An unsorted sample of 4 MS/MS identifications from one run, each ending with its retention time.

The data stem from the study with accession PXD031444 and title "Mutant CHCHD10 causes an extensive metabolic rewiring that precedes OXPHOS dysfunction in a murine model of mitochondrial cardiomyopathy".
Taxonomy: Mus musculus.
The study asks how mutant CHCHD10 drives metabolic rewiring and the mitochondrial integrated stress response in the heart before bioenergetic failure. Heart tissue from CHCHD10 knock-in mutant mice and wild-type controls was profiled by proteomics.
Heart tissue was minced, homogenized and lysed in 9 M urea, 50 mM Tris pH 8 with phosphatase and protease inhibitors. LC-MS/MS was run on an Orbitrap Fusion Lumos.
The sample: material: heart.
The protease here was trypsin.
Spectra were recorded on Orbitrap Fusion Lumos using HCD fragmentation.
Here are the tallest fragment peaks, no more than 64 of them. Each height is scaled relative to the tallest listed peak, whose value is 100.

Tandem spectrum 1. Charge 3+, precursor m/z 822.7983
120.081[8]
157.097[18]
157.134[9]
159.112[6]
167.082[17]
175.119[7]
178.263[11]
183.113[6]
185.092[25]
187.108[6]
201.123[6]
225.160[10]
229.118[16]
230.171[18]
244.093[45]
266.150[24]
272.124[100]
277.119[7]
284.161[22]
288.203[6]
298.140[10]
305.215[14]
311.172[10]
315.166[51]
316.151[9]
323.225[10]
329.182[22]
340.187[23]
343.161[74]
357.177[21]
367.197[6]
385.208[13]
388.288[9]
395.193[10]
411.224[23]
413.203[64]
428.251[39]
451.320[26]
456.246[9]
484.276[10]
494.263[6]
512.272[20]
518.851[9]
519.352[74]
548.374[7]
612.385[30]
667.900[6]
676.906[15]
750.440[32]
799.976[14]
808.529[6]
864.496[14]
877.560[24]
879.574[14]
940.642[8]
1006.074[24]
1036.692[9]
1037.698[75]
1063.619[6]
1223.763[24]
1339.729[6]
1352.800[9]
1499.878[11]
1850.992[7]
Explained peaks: 451.32 = y1 +K(+304.21), 940.64 = y3 +GK(+304.21), 1037.70 = y4 +P, 519.35 = y4 2+, 1223.76 = y6 +GE, 612.39 = y6 2+, 1352.80 = y7 +E, 676.91 = y7 2+, 1499.88 = y8 +F, 750.44 = y8 2+, 799.98 = y9 2+ +V, 864.50 = y10 2+ +E, 1006.07 = y13 2+ +PSV, 157.10 = b2 +VG, 272.12 = b3 +D, 343.16 = b4 +A, 456.25 = b5 +I, 667.90 = y7-H2O 2+, 315.17 = a4, 428.25 = a5, 159.11 = internal-SV-CO, 167.08 = internal-PS-H2O, 185.09 = internal-PS, 187.11 = internal-SV, 201.12 = internal-VE-CO, 229.12 = internal-VE, 244.09 = internal-GDA, 266.15 = internal-PSV-H2O, 277.12 = internal-FE, 284.16 = internal-PSV, 298.14 = internal-SVE-H2O, 316.15 = internal-SVE, 357.18 = internal-GDAI, 413.20 = internal-PSVE, 512.27 = internal-PSVEV, 120.08 = immonium F, 305.22 = cleaved tag
Interpretation: VGDAIPSVEVFEGEPGK(+304.21)K(+304.21)
Chance of being right: 99%
Runners-up: none
RT: 63.1 min

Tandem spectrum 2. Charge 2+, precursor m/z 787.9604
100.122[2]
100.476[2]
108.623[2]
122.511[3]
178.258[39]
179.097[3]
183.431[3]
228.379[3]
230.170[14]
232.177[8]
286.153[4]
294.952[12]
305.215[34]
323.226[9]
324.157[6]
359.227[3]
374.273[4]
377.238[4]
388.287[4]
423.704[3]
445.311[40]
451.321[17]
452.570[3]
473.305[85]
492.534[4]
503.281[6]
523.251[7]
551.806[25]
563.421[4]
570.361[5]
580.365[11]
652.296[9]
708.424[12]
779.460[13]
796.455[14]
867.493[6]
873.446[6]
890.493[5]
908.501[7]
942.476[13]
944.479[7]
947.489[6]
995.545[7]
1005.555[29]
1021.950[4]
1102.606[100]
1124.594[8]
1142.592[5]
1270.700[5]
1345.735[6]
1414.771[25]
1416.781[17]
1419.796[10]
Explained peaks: 451.32 = y1 +K(+304.21), 580.37 = y2 +E, 708.42 = y3 +Q, 779.46 = y4 +A, 908.50 = y5 +E, 1005.56 = y6 +P, 503.28 = y6 2+, 1102.61 = y7 +P, 551.81 = y7 2+, 473.31 = b2 +(+304.21)-PA, 570.36 = b3 +P, 796.46 = b5 +PE, 867.49 = b6 +A, 995.55 = b7 +Q, 1124.59 = b8 +E, 890.49 = y5-H2O, 374.27 = a1, 445.31 = a2, 324.16 = internal-PPE, 523.25 = internal-PPEAQ, 652.30 = internal-PPEAQE, 305.22 = cleaved tag
Interpretation: (+304.21)-PAPPEAQEK(+304.21)
Chance of being right: 99%
Runners-up: none
RT: 25.3 min

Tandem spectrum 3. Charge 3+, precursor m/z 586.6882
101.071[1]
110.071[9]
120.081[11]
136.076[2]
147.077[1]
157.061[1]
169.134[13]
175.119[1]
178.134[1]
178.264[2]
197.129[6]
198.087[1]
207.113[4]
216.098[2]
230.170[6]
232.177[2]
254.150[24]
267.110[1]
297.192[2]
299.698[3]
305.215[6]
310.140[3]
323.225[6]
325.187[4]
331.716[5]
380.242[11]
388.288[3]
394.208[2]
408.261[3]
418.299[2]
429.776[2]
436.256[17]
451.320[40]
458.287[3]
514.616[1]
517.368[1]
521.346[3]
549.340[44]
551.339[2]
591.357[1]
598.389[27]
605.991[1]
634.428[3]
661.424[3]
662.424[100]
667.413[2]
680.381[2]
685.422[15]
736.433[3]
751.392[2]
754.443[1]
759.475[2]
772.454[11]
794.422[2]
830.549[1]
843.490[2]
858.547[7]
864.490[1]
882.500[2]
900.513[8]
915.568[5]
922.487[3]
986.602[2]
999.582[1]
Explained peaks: 451.32 = y1 +K(+304.21), 598.39 = y2 +F, 299.70 = y2 2+, 685.42 = y3 +S, 772.45 = y4 +S, 843.49 = y5 +A, 900.51 = y6 +G, 999.58 = y7 +V, 436.26 = b1 +(+304.21)-M, 549.34 = b2 +I, 662.42 = b3 +L, 759.48 = b4 +P, 858.55 = b5 +V, 915.57 = b6 +G, 986.60 = b7 +A, 667.41 = y3-H2O, 754.44 = y4-H2O, 882.50 = y6-H2O, 408.26 = a1, 521.35 = a2, 634.43 = a3, 830.55 = a5, 169.13 = internal-PV-CO, 197.13 = internal-PV, 198.09 = internal-GAS-H2O, 216.10 = internal-GAS, 254.15 = internal-PVG, 325.19 = internal-PVGA, 120.08 = immonium F, 305.22 = cleaved tag
Interpretation: (+304.21)-MILPVGASSFK(+304.21)
Chance of being right: 99%
Runners-up: none
RT: 81.7 min

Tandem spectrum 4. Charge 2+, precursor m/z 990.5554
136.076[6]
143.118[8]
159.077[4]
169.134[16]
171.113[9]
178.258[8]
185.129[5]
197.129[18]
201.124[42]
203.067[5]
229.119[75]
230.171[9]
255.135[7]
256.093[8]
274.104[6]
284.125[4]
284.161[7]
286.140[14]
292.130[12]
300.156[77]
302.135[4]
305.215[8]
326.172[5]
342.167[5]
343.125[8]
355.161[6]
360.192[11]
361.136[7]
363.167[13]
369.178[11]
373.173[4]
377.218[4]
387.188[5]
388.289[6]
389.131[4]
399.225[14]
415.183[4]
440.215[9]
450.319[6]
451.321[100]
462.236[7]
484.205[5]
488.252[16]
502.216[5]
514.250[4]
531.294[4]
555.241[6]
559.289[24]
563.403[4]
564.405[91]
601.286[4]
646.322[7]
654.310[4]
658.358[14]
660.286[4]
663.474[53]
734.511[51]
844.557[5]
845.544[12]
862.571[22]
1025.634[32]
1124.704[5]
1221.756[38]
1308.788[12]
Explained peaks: 451.32 = y1 +K(+304.21), 564.41 = y2 +I, 663.47 = y3 +V, 734.51 = y4 +A, 862.57 = y5 +Q, 1025.63 = y6 +Y, 1124.70 = y7 +V, 1221.76 = y8 +P, 1308.79 = y9 +S, 229.12 = b2 +DL, 300.16 = b3 +A, 399.23 = b4 +V, 514.25 = b5 +D, 601.29 = b6 +S, 845.54 = y5-NH3, 654.31 = b7-H2O, 201.12 = a2, 143.12 = internal-AV-CO, 159.08 = internal-SA, 169.13 = internal-PV-CO, 171.11 = internal-AV, 185.13 = internal-LA, 197.13 = internal-PV, 203.07 = internal-DS, 256.09 = internal-DSA-H2O, 274.10 = internal-DSA, 284.13 = internal-VDS-H2O, 284.16 = internal-SPV, 286.14 = internal-AVD, 292.13 = internal-YQ, 302.14 = internal-VDS, 360.19 = internal-PVY, 361.14 = internal-DSAS, 363.17 = internal-YQA, 373.17 = internal-AVDS, 462.24 = internal-VYQA, 488.25 = internal-PVYQ, 559.29 = internal-PVYQA, 658.36 = internal-PVYQAV, 136.08 = immonium Y, 305.22 = cleaved tag
Interpretation: DLAVDSASPVYQAVIK(+304.21)
Chance of being right: 99%
Runners-up: none
RT: 69.9 min